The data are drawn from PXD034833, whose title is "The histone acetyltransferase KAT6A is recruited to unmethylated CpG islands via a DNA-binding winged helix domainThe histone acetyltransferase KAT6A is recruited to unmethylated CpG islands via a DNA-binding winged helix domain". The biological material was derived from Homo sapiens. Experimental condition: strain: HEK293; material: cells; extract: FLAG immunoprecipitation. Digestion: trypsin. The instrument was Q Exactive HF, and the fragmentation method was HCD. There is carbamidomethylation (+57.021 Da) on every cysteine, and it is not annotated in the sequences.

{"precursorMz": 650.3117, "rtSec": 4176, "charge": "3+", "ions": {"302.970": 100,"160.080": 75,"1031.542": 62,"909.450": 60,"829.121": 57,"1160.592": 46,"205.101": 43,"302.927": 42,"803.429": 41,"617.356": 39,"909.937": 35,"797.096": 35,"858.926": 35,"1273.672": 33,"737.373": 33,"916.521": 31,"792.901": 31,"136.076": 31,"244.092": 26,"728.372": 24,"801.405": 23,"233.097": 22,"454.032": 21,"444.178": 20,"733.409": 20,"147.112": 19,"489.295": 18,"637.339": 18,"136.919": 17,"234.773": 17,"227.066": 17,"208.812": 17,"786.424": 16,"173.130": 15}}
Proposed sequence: MTDQEAIQ[+0.9840]DLWQWRK, probability 99%
Precursor error: -0.8 ppm; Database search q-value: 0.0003; From protein: Nucleophosmin (NPM1, P06748); Position in protein: 278-292; Taxon: Homo sapiens; Observed mass: 1947.913 Da; Residues whose order the peaks leave open: E5-A6, W13-R14
Fragment matches: y1 at 147.112; a2 at 205.101; b2 at 233.097; internal DQ at 244.092; y3 at 489.295; y4 at 617.356; y9²⁺ at 637.339; y11-H2O²⁺ at 728.372; y11²⁺ at 737.373; y12-NH3²⁺ at 792.901; y12²⁺ at 801.405; y5 at 803.429; y13²⁺ at 858.926; y14²⁺ at 909.450; y6 at 916.521; y7 at 1031.542; y8 at 1160.592; y9 at 1273.672